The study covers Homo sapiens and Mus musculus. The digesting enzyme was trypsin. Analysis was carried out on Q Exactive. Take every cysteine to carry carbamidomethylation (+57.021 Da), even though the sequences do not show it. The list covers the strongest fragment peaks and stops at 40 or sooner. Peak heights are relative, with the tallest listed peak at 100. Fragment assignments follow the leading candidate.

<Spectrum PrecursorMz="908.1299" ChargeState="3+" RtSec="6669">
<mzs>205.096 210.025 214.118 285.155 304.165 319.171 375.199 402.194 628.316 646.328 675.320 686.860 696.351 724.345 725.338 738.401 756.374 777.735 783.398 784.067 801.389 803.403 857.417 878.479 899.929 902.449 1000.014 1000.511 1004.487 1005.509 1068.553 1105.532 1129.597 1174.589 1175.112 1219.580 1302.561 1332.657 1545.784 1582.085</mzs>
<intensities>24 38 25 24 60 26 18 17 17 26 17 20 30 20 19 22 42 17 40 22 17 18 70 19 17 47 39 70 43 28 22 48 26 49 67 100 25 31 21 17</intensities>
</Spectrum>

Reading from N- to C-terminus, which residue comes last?
Arginine, R.

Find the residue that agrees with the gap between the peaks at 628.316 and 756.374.
Observed difference: 128.058. Matching residue: glutamine (Q). Residue mass: 128.059.

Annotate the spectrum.
y11 (1219.580), y18++ isotope (1000.511), y8 (857.417), b3 (304.165), y21++ (1174.589), y10 (1105.532), parent-NH3+++ (902.449), y9 (1004.487), y7 (756.374), y18++ (1000.014), y12 (1332.657), y3 (319.171), b12++ (646.328), internal NV (214.118), b2 (205.096), y19++ (1068.553), y14 (1545.784), b13-H2O++ (686.860), b7 (724.345), b4 (375.199), y6 (628.316), b8-H2O++ (402.194)

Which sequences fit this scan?
FGVAPDHPEVKNVINTFTQTAHSGR, very strong